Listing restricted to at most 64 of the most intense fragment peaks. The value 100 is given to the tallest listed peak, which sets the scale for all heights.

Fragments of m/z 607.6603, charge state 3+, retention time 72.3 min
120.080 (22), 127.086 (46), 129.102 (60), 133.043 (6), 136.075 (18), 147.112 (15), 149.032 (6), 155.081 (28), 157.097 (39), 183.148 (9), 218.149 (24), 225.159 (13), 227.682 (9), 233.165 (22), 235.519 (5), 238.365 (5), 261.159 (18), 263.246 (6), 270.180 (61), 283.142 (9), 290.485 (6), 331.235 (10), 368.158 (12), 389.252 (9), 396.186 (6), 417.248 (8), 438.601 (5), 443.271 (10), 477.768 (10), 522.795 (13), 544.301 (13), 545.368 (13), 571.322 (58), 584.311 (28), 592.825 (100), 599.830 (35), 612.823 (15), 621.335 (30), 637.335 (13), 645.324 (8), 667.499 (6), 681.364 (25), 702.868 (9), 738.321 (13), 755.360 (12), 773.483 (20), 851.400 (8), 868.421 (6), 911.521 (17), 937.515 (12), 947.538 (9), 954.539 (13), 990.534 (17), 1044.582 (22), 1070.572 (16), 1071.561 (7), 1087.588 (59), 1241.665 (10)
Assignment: GVLFYGPPGC(cam)GK(carb)TLLAK (leaning)
Observed mass: 1819.959 Da
What each peak is:
120.080 imm F
127.086 int. GP-CO
129.102 a2
133.043 imm C(cam)
136.075 imm Y
147.112 y1
155.081 int. GP
157.097 b2
218.149 y2
233.165 int. LF-CO
261.159 int. LF
270.180 b3
331.235 y3
368.158 int. FYG
389.252 a4
417.248 b4
544.301 y10^2
545.368 y5
584.311 y11-NH3^2
592.825 y11^2
612.823 y12-NH3^2
621.335 y12^2
637.335 b6
702.868 y13^2
773.483 y7
990.534 y9
1070.572 y10-NH3
1087.588 y10
1241.665 y12

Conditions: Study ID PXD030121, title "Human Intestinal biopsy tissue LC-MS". Sample: Homo sapiens. Recorded for this sample: material: colon biopsy tissue; clinical group: severe ulcerative colitis; treatment: none (no infliximab history). Proteins were cut into peptides with trypsin. Setup: Orbitrap Exploris 480, HCD.